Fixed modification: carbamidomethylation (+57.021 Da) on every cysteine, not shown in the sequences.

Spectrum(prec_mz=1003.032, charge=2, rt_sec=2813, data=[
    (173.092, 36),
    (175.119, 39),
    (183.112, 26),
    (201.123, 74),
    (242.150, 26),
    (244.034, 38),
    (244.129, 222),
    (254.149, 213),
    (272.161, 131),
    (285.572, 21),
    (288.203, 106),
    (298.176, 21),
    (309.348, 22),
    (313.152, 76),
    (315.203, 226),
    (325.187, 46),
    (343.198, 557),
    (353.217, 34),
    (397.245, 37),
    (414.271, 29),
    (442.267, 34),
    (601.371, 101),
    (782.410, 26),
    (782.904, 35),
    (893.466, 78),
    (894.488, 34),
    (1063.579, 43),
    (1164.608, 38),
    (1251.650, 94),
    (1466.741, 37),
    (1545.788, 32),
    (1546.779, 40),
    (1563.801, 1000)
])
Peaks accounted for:
175.12,y1 +R
288.20,y2 +L
601.37,y5 +ALE
893.47,y7 +YE
1063.58,y9 +GI
1251.65,y11 +ST
1466.74,y14 +SGA
1563.80,y15 +P
782.41,y15^2+
201.12,b2 +VT
272.16,b3 +A
343.20,b4 +A
442.27,b5 +V
1545.79,y15-H2O
1546.78,y15-NH3
183.11,b2-H2O
254.15,b3-H2O
325.19,b4-H2O
315.20,a4
414.27,a5
173.09,internal TA
242.15,internal AAV
244.13,internal TAA
313.15,internal PSGA
Top candidate: VTAAVPSGASTGIYEALELR
Confidence in the match: near certain, 99%
Lower-ranked matches: -
Mods: none | Theoretical neutral mass: 2004.0528 Da | Matched intensity: 92%

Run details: The sample comes from Arabidopsis thaliana. Conditions of this sample: material: seedlings; genotype: expressing LTi6b-GFP; treatment: control bait LTi6b-GFP; time: 10 days old; extract: GFP-Trap immunoprecipitation, on-bead trypsin digest. Digestion protease: trypsin. Note that the data were acquired on Q Exactive with HCD fragmentation.